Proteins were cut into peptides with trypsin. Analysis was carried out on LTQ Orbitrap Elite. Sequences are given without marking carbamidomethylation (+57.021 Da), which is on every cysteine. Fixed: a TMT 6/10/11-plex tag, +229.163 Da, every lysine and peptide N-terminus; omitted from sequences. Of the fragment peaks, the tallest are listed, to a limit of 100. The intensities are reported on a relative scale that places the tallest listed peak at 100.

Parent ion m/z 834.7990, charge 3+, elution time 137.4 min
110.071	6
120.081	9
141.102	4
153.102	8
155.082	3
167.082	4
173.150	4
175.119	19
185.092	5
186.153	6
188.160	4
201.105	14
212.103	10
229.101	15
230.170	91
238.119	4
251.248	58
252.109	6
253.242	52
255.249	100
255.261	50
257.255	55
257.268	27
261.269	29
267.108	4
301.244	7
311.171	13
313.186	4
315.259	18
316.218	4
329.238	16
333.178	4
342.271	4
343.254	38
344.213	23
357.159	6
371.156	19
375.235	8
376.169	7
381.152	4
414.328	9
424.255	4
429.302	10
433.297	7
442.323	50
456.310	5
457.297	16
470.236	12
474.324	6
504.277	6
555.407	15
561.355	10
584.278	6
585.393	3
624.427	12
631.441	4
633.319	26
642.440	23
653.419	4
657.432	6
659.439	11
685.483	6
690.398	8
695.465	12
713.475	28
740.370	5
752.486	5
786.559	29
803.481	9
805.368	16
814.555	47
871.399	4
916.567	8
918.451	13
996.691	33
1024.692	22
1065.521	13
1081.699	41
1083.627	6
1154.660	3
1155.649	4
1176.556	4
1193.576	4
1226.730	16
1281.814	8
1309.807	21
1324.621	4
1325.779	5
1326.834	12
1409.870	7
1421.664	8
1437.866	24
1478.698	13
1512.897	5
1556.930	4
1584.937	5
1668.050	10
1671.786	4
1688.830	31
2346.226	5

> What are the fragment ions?
120.081 [imm(F)] | 175.119 [y1] | 230.170 [tag ion] | 316.218 [a1] | 344.213 [b1] | 357.159 [PMQ internal] | 375.235 [y3] | 429.302 [a2] | 456.310 [b4^2+] | 457.297 [b2] | 504.277 [y4] | 633.319 [y5] | 786.559 [a3] | 805.368 [y7] | 814.555 [b3] | 918.451 [y8] | 996.691 [a5] | 1024.692 [b5] | 1065.521 [y9] | 1176.556 [y10-NH3] | 1193.576 [y10] | 1281.814 [a8] | 1309.807 [b8] | 1324.621 [y11] | 1409.870 [a9] | 1421.664 [y12] | 1437.866 [b9] | 1478.698 [y13] | 1556.930 [a10] | 1584.937 [b10] | 1688.830 [y15]

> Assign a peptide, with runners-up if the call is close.
NLKPLGPMQFLGDEETVR
Match confidence: 99%
Apparently also in the isolation window: IVPNVLLEQGK, charge 2, m/z 834.53; its peaks: 433.297 [y2] | 442.323 [b2] | 561.355 [y3] | 653.419 [b4] | 690.398 [y4] | 752.486 [b5] | 803.481 [y5] | 916.567 [y6] | 1226.730 [y9]